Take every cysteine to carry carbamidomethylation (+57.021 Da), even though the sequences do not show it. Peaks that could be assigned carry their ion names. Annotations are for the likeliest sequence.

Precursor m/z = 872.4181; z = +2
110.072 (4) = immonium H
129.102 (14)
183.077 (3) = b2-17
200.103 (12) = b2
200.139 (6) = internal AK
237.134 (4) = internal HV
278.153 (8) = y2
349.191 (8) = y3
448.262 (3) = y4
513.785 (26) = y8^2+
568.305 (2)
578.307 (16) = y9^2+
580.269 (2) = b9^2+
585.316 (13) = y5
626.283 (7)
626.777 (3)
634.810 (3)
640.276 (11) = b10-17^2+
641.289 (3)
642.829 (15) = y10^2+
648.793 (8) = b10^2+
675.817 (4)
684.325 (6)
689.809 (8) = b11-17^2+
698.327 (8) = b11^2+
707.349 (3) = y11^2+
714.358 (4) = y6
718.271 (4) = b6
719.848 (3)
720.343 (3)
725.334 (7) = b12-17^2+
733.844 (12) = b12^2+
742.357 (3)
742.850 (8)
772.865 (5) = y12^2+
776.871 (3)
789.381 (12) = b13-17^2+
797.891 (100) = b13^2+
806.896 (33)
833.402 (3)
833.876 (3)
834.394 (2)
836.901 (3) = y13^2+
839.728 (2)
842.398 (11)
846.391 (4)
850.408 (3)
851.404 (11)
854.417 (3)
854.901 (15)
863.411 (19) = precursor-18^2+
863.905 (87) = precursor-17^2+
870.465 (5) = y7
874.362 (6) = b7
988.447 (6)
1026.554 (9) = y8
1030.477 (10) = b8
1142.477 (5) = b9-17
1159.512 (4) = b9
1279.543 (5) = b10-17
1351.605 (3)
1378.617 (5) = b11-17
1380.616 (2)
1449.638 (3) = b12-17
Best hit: AQMEEERREHVAKM
ID confidence: firm
Theoretical neutral mass: 1742.8192 Da
Error: +1.4 ppm
Cleavages seen: 13 of 13
Source protein: Septin-7 (SEPTIN7, Q16181)
Taxon: Homo sapiens
Observed mass: 1742.822 Da
Cleavage: one end was not made by the enzyme
Stretches of unproven order: none

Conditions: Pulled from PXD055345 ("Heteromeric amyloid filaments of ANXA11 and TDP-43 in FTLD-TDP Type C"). Sample species: Homo sapiens. Recorded for this sample: material: prefrontal cortex, sarkosyl-insoluble filament extract; clinical group: FTLD-TDP type C; extract: sarkosyl-insoluble, chymotrypsin digest; fraction: 1. The peptides result from digestion with chymotrypsin. The measurements used Q Exactive Plus as the mass spectrometer and HCD for fragmentation.